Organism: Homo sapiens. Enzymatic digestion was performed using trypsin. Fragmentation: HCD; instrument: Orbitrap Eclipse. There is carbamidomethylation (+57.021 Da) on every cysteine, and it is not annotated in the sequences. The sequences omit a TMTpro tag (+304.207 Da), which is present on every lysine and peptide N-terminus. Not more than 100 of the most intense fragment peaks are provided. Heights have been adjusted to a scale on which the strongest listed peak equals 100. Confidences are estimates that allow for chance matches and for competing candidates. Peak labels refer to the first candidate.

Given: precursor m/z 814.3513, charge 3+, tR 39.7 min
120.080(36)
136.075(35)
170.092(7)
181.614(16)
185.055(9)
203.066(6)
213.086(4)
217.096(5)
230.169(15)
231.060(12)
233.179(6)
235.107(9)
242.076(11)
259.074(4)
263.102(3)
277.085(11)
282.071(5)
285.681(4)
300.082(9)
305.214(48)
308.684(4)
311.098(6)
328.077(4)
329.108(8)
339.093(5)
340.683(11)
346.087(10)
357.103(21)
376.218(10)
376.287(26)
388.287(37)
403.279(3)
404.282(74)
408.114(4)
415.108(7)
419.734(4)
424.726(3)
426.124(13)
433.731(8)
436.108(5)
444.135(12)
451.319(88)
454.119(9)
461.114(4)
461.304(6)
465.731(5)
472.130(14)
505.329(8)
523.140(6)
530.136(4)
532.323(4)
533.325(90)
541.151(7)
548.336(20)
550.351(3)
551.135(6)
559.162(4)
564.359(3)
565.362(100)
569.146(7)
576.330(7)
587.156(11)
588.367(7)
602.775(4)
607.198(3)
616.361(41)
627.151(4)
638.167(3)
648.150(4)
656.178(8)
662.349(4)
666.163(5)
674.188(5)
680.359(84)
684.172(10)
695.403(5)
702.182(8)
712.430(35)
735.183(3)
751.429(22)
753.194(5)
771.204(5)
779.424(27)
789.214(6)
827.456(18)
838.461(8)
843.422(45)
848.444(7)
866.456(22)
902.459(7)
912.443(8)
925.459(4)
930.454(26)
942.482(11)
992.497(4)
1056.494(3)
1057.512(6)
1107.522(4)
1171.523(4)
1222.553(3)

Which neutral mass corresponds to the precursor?
2440.032 Da, where the mass equals 3 times (m/z − 1.00728).

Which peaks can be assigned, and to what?
451.32: y1, 565.36: y2, 712.43: y3, 827.46: y4, 942.48: y5, 1057.51: y6, 404.28: b1, 533.33: b2, 680.36: b3, 843.42: b4, 930.45: b5, 548.34: y2-NH3, 695.40: y3-NH3, 925.46: y5-NH3, 616.36: b3-CH4SO, 662.35: b3-H2O, 779.42: b4-CH4SO, 866.46: b5-CH4SO, 912.44: b5-H2O, 1056.49: b7-H3PO4, 1171.52: b8-H3PO4, 376.29: a1, 505.33: a2, 902.46: a5, 203.07: int(DD-CO), 231.06: int(DD), 235.11: int(DF-CO), 259.07: int(EM[Oxidation]-H2O), 263.10: int(DF), 277.09: int(EM[Oxidation]), 346.09: int(DDD), 461.11: int(DDDD), 120.08: F immonium, 136.08: Y immonium, 305.21: whole tag

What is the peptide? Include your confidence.
VEM[Oxidation]YSGS[Phospho]DDDDDFNK [99%]

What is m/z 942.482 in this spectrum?
The peak at m/z 942.482 comes from y5, that is, the last 5 residues (DDFNK), charge 1+.